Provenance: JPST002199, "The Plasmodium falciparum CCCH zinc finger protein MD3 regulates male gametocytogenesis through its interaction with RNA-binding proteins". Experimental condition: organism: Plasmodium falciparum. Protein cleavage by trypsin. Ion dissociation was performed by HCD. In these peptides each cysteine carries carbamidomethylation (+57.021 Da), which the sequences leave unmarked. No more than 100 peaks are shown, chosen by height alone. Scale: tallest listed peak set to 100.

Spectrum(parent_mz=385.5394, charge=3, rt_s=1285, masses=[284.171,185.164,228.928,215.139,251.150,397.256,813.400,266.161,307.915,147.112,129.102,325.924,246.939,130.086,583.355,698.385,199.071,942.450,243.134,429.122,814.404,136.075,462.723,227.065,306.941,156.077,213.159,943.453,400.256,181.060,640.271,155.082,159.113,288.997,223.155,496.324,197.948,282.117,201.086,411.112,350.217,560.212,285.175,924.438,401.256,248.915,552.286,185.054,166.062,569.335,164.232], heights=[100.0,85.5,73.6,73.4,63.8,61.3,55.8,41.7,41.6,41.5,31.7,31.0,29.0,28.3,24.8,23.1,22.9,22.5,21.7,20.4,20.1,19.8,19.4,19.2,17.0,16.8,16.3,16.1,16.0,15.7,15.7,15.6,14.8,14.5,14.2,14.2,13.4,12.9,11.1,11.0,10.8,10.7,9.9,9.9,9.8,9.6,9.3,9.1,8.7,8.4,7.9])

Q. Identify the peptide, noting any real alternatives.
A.
- VLEDDSVLHK, probability 0.99

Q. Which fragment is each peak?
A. 284.171: y2+, 185.164: a2+, 215.139: int LE-CO, 251.150: int LH, 397.256: y3+, 813.400: y7+, 266.161: y2-H2O+, 147.112: y1+, 129.102: y1-H2O+, 130.086: y1-NH3+, 583.355: y5+, 698.385: y6+, 942.450: y8+, 243.134: int LE, 814.404: y7+ 13C, 462.723: y8-H2O++, 213.159: b2+, 943.453: y8+ 13C, 223.155: int LH-CO, 496.324: y4+, 350.217: int VLH, 285.175: y2+ 13C, 924.438: y8-H2O+

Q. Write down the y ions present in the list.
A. y1, y2, y3, y4, y5, y6, y7 and y8.

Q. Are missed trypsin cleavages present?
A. No site was missed.

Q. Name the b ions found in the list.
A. b2.

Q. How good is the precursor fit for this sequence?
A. Calculated m/z: 385.5399; error: -1.3 ppm.